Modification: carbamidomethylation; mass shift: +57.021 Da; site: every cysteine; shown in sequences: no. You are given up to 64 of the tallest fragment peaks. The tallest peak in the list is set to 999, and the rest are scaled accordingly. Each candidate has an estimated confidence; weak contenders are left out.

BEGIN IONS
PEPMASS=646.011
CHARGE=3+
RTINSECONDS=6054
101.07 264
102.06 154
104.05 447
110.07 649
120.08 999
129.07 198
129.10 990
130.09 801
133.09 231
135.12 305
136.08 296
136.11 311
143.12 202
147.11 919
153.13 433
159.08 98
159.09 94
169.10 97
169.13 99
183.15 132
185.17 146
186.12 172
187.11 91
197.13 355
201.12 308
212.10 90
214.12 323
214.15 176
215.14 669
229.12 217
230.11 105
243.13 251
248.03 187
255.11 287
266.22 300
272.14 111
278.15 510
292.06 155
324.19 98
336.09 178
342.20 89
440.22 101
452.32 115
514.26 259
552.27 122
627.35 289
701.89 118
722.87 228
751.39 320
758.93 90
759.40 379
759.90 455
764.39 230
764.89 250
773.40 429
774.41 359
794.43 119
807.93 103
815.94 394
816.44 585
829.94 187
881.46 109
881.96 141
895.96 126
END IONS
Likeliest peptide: DRIEIFPSRMAQTIMK - 0.99
Chemical formula: C84H142N24O24S2; Monoisotopic mass: 1935.0070 Da; Share of listed intensity explained: 43%; Backbone bonds with an ion: 8 of 15; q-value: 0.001; Protein match: V-type proton ATPase subunit D (Atp6v1d, P57746); Location: 5-20; Taxon: Mus musculus; Observed mass: 1935.011 Da; Residues whose order the peaks leave open: D1-R2, I3-E4, P7-Q12
Ion assignments:
mz,ion
101.07,imm Q
102.06,imm E
104.05,imm M
120.08,imm F
129.10,y1-H2O
130.09,y1-NH3
147.11,y1
255.11,b2-NH3
272.14,b2
278.15,y2
514.26,b4
627.35,b5
722.87,b12++
764.39,b13-H2O++
764.89,b13-H2O++ iso1
773.40,b13++
774.41,b6
829.94,b14++

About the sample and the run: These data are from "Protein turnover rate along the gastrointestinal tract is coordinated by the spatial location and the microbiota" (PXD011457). The sample derives from Mus musculus. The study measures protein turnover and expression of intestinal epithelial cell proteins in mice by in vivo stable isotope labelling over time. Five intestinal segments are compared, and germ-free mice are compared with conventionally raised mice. Conditions of this sample: fraction: SAX fraction pH 11. Digestion: trypsin. Peptide fragmentation: HCD.